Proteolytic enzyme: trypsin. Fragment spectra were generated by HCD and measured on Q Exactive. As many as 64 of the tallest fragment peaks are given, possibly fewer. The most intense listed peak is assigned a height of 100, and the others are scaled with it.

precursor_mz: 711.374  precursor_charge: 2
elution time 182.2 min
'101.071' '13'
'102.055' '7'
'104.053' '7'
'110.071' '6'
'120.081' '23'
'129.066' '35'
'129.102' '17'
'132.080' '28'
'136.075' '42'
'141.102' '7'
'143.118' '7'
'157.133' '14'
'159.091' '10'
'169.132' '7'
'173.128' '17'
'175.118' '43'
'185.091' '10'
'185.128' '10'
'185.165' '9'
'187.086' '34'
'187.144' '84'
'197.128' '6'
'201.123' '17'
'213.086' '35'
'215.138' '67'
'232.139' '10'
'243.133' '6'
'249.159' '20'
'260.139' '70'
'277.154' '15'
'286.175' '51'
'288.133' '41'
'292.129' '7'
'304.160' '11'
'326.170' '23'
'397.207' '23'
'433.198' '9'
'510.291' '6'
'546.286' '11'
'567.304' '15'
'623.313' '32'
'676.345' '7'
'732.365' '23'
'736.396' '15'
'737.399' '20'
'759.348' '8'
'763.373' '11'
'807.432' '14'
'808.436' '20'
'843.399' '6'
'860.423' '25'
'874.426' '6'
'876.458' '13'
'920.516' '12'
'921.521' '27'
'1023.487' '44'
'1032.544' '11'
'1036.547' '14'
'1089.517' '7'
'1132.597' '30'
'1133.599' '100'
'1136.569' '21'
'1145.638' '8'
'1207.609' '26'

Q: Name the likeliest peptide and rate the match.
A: TLALYQWLEER
ID confidence: 99%

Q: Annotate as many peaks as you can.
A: a2 at 187.144, b2 at 215.138, b3 at 286.175, y7 at 1023.487, y1 at 175.118, Y immonium at 136.075, y9 at 1207.609, y6 at 860.423, y5 at 732.365, y8 at 1136.569, b7 at 876.458, Q immonium at 101.071, y2 at 304.160, y4 at 546.286, W immonium at 159.091, y3 at 433.198, E immonium at 102.055, b2-H2O at 197.128, y6-NH3 at 843.399

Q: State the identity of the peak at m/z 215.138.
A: You are looking at b2 at m/z 215.138, which corresponds to the first 2 residues (TL), charge 1+.

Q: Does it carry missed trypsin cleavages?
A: No missed sites.